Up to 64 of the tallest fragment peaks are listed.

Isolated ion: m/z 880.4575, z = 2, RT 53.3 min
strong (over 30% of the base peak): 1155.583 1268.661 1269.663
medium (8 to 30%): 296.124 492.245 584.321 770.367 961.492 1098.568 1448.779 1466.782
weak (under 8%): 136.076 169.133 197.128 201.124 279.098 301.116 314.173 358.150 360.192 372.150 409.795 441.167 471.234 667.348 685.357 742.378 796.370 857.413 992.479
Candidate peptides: {"DGQASLLLYHGIPVYN": "confident"}
Modifications: none
Elemental formula: C81H122N20O24
Mass error: +3.6 ppm
Matched intensity: 82%
Backbone bonds with an ion: 8 of 15
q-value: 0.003
Observed mass: 1758.900 Da
Annotated peaks: 136.08 -> imm Y, 169.13 -> int PV-CO, 197.13 -> int PV, 201.12 -> int SL, 279.10 -> y2-NH3, 296.12 -> y2, 301.12 -> b3, 358.15 -> int YHG, 360.19 -> int PVY, 372.15 -> b4, 441.17 -> b5-H2O, 471.23 -> int LYHG, 492.25 -> y4, 667.35 -> b7-H2O, 685.36 -> b7, 961.49 -> b9, 1098.57 -> b10, 1155.58 -> b11, 1268.66 -> b12, 1269.66 -> b12 isotope

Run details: Digestion was done with trypsin. Acquisition was done on Q Exactive.